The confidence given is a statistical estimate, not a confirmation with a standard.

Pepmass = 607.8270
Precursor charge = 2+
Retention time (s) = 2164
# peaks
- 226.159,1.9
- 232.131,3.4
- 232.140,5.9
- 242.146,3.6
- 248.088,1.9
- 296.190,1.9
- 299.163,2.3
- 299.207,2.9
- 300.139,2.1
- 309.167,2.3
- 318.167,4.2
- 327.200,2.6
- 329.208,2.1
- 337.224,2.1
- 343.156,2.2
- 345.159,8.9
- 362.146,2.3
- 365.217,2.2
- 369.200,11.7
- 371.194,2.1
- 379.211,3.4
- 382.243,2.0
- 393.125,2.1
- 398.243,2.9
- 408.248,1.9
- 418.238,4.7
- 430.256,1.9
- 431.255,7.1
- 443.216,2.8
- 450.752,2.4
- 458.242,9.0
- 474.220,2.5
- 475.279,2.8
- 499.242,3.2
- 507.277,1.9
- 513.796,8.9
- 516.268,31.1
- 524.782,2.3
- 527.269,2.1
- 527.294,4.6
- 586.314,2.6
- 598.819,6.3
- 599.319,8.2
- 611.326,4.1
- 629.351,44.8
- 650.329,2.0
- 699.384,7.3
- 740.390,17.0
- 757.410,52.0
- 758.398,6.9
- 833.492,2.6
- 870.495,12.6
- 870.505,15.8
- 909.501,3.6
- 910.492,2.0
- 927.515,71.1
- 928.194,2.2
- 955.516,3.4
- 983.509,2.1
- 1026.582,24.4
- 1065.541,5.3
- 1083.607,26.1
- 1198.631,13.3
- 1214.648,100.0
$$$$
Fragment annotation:
- y(2), 232.140
- int. GVGL, 327.200
- b(4), 345.159
- y(3), 369.200
- y(6)²⁺, 379.211
- int. VGLQ, 398.243
- b(5), 458.242
- y(4)-NH3, 499.242
- y(9)²⁺, 513.796
- y(4), 516.268
- precursor-H2O²⁺, 598.819
- precursor-NH3²⁺, 599.319
- y(5), 629.351
- b(7), 699.384
- y(6)-NH3, 740.390
- y(6), 757.410
- y(7), 870.495
- y(8)-NH3, 910.492
- y(8), 927.515
- a(9), 955.516
- b(9), 983.509
- y(9), 1026.582
- y(10), 1083.607
- precursor, 1214.648
Possible sequences:
- MGVGLQLFHGR (99%)
Mods: none
Mass error: +0.4 ppm
Explained intensity: 77%
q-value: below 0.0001
Taxon: Caulobacter vibrioides
Measured neutral mass: 1213.639 Da
Residues whose order the peaks leave open: G10-R11

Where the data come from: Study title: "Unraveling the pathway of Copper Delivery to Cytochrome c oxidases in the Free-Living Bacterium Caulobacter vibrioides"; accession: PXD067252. Sample source (organism): Caulobacter vibrioides NA1000. Sample conditions: strain: NA1000; material: whole cells. Proteolysis was carried out with trypsin. Mass spectrometer: timsTOF Pro.